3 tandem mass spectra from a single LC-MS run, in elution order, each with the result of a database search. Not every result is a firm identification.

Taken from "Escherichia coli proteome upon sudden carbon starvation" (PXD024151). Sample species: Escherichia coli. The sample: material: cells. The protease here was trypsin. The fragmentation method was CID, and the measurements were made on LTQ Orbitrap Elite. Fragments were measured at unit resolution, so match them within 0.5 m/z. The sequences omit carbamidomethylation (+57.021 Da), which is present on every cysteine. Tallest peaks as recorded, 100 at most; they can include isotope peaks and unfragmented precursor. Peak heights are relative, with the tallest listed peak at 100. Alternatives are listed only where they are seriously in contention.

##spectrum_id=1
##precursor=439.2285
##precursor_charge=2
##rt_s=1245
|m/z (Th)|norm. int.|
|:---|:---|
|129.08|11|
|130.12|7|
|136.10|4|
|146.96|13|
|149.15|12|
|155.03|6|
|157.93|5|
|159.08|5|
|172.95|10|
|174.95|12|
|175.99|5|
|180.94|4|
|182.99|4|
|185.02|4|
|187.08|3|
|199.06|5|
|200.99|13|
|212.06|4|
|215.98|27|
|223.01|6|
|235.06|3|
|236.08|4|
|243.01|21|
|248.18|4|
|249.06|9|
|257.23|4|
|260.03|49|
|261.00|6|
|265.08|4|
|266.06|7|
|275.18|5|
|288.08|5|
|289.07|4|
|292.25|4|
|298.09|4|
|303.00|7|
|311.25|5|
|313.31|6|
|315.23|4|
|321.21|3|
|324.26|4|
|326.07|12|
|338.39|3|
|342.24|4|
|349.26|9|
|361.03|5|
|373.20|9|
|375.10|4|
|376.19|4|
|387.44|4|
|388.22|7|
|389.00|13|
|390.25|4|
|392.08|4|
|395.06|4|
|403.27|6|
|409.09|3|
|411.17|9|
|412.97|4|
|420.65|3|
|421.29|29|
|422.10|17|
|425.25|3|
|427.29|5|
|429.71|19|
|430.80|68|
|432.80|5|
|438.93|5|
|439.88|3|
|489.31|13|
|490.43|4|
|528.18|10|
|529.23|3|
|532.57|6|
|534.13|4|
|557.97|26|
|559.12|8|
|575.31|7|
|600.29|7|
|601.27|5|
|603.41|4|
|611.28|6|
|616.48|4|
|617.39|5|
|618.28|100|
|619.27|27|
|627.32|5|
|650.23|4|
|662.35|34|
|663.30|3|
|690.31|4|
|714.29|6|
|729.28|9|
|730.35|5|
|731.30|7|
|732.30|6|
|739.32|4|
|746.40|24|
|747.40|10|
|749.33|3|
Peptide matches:
* MQETLQK [0.99]
Modifications: none; Precursor mass error: +5.6 ppm; Share of listed intensity explained: 35%; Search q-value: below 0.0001
Peak labels: 146.96 is y1 +K | 275.18 is y2 +Q | 388.22 is y3 +L | 489.31 is y4 +T | 618.28 is y5 +E | 746.40 is y6 +Q | 260.03 is b2 +MQ | 389.00 is b3 +E | 731.30 is b6 +TLQ | 129.08 is y1-H2O | 600.29 is y5-H2O | 729.28 is y6-NH3 | 243.01 is b2-NH3 | 714.29 is b6-NH3 | 490.43 is y4 iso1 | 619.27 is y5 iso1 | 730.35 is y6-NH3 iso1 | 747.40 is y6 iso1

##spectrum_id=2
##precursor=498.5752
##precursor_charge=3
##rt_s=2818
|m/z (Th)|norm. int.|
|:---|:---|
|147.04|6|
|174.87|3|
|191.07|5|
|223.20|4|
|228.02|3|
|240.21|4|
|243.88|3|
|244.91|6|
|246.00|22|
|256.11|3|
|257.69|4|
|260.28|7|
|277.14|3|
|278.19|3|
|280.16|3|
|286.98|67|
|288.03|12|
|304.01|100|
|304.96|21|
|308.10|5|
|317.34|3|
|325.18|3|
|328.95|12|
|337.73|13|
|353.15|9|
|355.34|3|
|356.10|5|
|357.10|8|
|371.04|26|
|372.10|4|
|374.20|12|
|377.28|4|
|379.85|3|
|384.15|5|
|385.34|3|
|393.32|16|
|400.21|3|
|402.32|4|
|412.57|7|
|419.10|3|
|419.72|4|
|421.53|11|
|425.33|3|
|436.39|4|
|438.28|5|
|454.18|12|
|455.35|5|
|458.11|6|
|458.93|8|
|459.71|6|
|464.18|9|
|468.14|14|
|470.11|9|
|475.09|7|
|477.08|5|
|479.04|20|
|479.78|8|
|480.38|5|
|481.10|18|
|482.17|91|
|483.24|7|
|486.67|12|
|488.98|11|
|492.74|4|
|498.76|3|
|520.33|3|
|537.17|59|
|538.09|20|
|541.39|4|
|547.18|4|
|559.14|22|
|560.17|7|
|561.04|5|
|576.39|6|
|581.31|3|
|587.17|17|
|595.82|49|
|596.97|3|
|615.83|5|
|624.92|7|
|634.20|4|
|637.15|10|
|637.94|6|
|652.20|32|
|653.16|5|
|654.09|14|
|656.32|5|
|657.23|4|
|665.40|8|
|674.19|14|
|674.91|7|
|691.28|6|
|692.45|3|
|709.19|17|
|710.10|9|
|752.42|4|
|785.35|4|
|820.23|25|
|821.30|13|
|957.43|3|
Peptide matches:
* LYDSEGTPAWQAR [0.80]
* LYDSETGPAWQAR [0.05]
Peak labels (best match): 246.00 is y2 +AR | 374.20 is y3 +Q | 277.14 is b2 +LY | 479.04 is b4 +DS | 468.14 is b9 2+

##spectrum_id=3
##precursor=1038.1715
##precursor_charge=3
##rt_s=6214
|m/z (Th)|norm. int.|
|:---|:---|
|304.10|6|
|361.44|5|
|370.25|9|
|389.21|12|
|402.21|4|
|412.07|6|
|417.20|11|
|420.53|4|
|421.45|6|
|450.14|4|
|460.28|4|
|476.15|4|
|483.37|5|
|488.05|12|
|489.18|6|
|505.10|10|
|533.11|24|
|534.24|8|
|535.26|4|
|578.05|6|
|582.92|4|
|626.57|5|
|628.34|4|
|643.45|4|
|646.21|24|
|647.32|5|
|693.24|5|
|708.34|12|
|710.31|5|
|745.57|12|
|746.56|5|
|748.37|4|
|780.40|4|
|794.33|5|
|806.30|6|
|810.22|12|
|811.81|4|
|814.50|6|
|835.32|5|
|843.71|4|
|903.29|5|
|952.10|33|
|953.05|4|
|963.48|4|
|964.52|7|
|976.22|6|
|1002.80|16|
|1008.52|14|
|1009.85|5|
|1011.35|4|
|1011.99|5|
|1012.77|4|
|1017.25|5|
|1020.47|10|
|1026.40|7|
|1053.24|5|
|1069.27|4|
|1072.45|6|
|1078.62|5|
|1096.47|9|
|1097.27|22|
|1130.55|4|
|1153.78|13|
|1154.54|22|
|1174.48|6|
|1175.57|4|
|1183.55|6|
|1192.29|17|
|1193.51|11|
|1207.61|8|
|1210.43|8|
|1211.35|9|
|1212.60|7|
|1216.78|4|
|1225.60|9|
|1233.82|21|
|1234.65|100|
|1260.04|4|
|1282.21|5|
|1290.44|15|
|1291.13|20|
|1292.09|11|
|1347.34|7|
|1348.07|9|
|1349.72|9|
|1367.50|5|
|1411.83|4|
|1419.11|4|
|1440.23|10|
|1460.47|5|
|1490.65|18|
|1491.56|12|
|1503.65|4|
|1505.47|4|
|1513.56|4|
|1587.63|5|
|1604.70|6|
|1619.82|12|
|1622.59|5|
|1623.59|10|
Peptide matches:
* AYGGALICDSTTPSVEPSVEDKSALNTAMK [0.99]
Modifications: only the fixed ones; Precursor mass error: +6.0 ppm; Share of listed intensity explained: 37%; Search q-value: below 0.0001
Peak labels: 450.14 is y4 | 748.37 is y7 +ALN | 835.32 is y8 +S | 963.48 is y9 +K | 1078.62 is y10 +D | 1207.61 is y11 +E | 1490.65 is y14 +PSV | 1619.82 is y15 +E | 810.22 is y15 2+ | 952.10 is y18 2+ +PSV | 1002.80 is y19 2+ +T | 1096.47 is y21 2+ +ST | 1154.54 is y22 2+ +D | 1233.82 is y23 2+ +C | 1290.44 is y24 2+ +I | 1347.34 is y25 2+ +L | 533.11 is b6 | 646.21 is b7 +I | 806.30 is b8 +C | 1210.43 is b12 | 1622.59 is b16 | 811.81 is b16 2+ | 628.34 is b7-H2O | 1192.29 is b12-H2O | 505.10 is a6 or b10 2+ | 1008.52 is b10 or y29-H2O 3+ | 534.24 is b6 iso1 | 647.32 is b7 iso1 | 1491.56 is y14 iso1